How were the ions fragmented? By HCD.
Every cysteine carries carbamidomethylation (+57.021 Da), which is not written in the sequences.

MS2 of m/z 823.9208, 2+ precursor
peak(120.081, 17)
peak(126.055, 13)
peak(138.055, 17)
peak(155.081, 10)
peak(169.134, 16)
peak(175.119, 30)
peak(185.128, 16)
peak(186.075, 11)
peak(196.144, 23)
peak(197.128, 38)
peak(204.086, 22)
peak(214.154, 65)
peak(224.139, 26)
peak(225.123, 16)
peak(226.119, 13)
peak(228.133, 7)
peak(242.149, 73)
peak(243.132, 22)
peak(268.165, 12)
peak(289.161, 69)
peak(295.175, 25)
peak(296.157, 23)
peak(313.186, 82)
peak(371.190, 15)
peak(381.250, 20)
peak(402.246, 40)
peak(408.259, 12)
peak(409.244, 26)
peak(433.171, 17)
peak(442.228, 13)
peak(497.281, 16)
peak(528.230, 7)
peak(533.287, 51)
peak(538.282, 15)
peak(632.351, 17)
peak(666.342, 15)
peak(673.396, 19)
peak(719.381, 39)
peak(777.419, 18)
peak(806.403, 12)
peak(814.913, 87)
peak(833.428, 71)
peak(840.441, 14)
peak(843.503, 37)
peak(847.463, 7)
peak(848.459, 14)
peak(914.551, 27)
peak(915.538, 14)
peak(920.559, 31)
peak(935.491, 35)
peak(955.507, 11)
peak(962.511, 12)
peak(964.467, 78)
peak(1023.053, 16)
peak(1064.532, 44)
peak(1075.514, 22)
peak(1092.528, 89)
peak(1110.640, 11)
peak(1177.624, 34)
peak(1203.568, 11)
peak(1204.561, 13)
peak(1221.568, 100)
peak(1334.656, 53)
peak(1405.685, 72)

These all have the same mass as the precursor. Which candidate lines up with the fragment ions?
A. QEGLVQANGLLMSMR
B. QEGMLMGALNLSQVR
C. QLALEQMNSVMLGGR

C, QLALEQMNSVMLGGR.

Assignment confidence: secure, 99%
Peak labels: y11 1221.57 | y10 1092.53 | p-H2O^2 814.91 | b3 313.19 | y9 964.47 | b2 242.15 | y13 1405.69 | y8 833.43 | y3 289.16 | a2 214.15 | y12 1334.66 | y5 533.29 | y4 402.25 | y7 719.38 | y1 175.12 | b2-H2O 224.14 | b4-NH3 409.24 | b3-H2O 295.18 | b3-NH3 296.16 | internal LE 243.13 | y6 632.35 | internal LA 185.13 | b2-NH3 225.12 | b5-NH3 538.28 | internal LEQ 371.19 | b6-NH3 666.34 | internal ALEQ 442.23 | y11-H2O+i 1204.56 | b4-H2O 408.26 | y11-H2O 1203.57 | internal LGG 228.13